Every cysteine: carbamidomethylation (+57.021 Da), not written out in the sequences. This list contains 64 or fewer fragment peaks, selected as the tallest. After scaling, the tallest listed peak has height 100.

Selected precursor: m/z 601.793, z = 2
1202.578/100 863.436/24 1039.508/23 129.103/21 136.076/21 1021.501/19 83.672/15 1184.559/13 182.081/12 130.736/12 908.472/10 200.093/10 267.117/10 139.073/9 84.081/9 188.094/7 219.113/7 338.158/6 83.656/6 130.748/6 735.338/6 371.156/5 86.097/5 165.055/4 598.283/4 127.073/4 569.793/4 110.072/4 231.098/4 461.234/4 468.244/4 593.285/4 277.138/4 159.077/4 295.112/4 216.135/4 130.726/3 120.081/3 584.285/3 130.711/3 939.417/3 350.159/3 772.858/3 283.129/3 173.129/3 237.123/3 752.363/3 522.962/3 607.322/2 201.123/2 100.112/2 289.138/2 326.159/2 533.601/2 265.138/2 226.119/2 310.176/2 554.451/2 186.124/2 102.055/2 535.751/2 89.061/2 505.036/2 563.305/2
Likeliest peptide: YMFRHKGTY - 0.99
Mods: none
Formula: C56H79N15O13S
Calculated mass: 1201.5702 Da
Backbone bonds with an ion: 7 of 8
Source protein: Contactin-associated protein-like 2 (CNTNAP2, Q9UHC6)
Observed mass: 1201.571 Da
Explained peaks: 84.08 imm K-NH3; 110.07 imm H; 120.08 imm F; 136.08 imm Y; 182.08 y1; 267.12 a2; 283.13 y2; 295.11 b2; 468.24 y4; 593.29 prec-NH3²⁺; 598.28 b4; 735.34 b5; 863.44 b6; 908.47 y7; 1021.50 b8; 1039.51 y8; 1202.58 prec

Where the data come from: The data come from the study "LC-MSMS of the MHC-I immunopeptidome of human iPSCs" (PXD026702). The sample was sourced from Homo sapiens. The peptides were measured without protease digestion. Acquisition instrument: Q Exactive HF.